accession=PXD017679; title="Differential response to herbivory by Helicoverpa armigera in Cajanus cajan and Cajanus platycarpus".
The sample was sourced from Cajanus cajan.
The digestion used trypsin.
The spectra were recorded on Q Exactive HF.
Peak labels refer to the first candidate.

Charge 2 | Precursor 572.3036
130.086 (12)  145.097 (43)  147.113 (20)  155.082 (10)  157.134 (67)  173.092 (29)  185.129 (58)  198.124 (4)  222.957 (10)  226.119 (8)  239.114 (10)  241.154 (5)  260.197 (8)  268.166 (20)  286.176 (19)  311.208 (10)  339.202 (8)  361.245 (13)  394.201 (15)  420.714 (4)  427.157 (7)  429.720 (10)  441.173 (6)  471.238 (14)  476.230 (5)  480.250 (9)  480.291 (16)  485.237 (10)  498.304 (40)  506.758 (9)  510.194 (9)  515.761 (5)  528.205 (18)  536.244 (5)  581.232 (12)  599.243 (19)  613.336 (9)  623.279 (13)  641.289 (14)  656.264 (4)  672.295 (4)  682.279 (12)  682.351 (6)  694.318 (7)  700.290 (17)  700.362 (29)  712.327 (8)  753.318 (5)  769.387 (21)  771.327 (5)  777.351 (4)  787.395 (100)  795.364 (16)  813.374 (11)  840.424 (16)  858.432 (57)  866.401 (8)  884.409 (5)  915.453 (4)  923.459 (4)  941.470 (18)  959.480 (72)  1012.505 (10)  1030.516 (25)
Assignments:
147.113	y1 +K
260.197	y2 +I
361.245	y3 +T
498.304	y4 +H
613.336	y5 +D
700.362	y6 +S
787.395	y7 +S
394.201	y7++
858.432	y8 +A
429.720	y8++
959.480	y9 +T
1030.516	y10 +A
515.761	y10++
185.129	b2 +LA
286.176	b3 +T
884.409	b9
130.086	y1-NH3
480.291	y4-H2O
682.351	y6-H2O
769.387	y7-H2O
840.424	y8-H2O
420.714	y8-H2O++
941.470	y9-H2O
471.238	y9-H2O++
1012.505	y10-H2O
506.758	y10-H2O++
268.166	b3-H2O
339.202	b4-H2O
866.401	b9-H2O
157.134	a2
145.097	int. AT-CO
155.082	int. AT-H2O
173.092	int. AT
239.114	int. HT
427.157	int. SSDH
441.173	int. SDHT
Assignment: LATASSDHTIK
Match confidence: 99%
Formula: C48H82N14O18; Matched intensity: 76%; Bond coverage: 10 of 10; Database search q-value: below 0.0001